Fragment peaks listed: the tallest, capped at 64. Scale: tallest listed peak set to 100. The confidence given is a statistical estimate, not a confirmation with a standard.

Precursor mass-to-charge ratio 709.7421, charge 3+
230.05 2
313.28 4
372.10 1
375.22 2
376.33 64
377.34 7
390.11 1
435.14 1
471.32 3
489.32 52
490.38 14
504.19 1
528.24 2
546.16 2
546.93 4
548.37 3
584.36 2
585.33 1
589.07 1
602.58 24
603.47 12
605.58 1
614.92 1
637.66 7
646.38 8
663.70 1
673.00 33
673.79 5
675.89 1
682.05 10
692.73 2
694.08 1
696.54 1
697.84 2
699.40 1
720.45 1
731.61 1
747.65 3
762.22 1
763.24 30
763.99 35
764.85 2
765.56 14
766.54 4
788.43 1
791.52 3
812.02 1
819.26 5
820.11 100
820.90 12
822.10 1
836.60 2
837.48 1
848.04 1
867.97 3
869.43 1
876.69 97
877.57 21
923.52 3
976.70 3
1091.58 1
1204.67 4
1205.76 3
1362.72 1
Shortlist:
* [+229.1629]-TLEFAGQDLSAYLLK[+229.1629] [0.99]
Modifications: a TMT 6/10/11-plex tag on the N-terminus and a TMT 6/10/11-plex tag on K15
Error: +0.7 ppm
Matched intensity: 77%
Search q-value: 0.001
From protein: Actin-like protein 8 (ACTL8, Q9H568)
Protein's organism: Homo sapiens
Precursor neutral mass: 2126.204 Da
Fragment ions: 376.33 is y1; 377.34 is y1 iso1; 471.32 is y2-H2O; 489.32 is y2; 490.38 is y2 iso1; 602.58 is y3; 603.47 is y3 iso1; 646.38 is b10²⁺; 673.00 is b11-H2O²⁺; 682.05 is b11²⁺; 763.24 is b12²⁺; 765.56 is y4; 766.54 is y4 iso1; 791.52 is b5; 820.11 is b13²⁺; 836.60 is y5; 837.48 is y5 iso1; 876.69 is b14²⁺; 923.52 is y6; 976.70 is b7; 1091.58 is b8; 1204.67 is b9; 1205.76 is b9 iso1; 1362.72 is b11

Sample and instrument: Material from Homo sapiens was analysed. The peptides come from proteins digested with trypsin. The peptide ions were fragmented by CID; the mass spectrometer was Orbitrap Fusion. Fragment tolerance: 0.5 m/z.